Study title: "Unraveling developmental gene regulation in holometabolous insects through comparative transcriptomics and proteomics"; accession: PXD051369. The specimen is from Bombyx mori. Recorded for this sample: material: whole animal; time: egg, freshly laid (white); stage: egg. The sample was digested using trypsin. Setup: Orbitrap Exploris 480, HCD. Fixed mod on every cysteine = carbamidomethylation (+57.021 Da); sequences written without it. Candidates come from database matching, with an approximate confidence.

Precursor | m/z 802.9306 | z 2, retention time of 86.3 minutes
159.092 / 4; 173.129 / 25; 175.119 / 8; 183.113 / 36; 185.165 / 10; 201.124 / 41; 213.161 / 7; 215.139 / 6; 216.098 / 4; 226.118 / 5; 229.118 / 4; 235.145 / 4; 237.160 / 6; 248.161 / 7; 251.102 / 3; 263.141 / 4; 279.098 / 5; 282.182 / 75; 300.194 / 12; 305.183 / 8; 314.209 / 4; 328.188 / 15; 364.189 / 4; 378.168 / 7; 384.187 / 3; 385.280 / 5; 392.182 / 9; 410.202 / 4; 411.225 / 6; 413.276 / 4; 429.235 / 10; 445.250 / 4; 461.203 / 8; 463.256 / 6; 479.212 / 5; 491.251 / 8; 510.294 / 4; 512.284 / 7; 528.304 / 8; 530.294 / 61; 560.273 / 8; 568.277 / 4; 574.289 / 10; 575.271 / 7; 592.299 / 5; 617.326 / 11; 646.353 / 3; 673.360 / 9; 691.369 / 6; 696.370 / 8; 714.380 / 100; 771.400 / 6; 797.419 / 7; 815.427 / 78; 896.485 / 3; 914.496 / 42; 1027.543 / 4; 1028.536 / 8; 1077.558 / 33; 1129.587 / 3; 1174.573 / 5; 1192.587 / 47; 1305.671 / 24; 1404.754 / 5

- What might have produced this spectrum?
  {"VTVLDYVTPSPQGTK": 0.99}

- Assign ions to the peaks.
  a2 173.129, b2-H2O 183.113, VL-CO internal 185.165, b2 201.124, VL internal 213.161, PQ internal 226.118, LD internal 229.118, YV-CO internal 235.145, y2 248.161, DY-CO internal 251.102, YV internal 263.141, DY internal 279.098, b3-H2O 282.182, b3 300.194, y3 305.183, TVL internal 314.209, VLD internal 328.188, YVT internal 364.189, DYV internal 378.168, PQGT internal 384.187, a4 385.280, LDY internal 392.182, PSPQ internal 410.202, b4 413.276, TVLD internal 429.235, DYVT internal 479.212, VLDY internal 491.251, b5-H2O 510.294, y5-H2O 512.284, b5 528.304, y5 530.294, PSPQGT internal 568.277, y6 617.326, b6-H2O 673.360, b6 691.369, y7-H2O 696.370, y7 714.380, y8-H2O 797.419, y8 815.427, y9-H2O 896.485, y9 914.496, y10 1077.558, y11-H2O 1174.573, y11 1192.587, y12 1305.671

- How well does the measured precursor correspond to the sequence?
  Calculation gives m/z 802.9301, hence an error of +0.6 ppm.

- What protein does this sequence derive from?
  thioredoxin-disulfide reductase (NADPH) (A0A8R2LXS3), residues 69 to 83 (not unique: other genes encoding it, 6).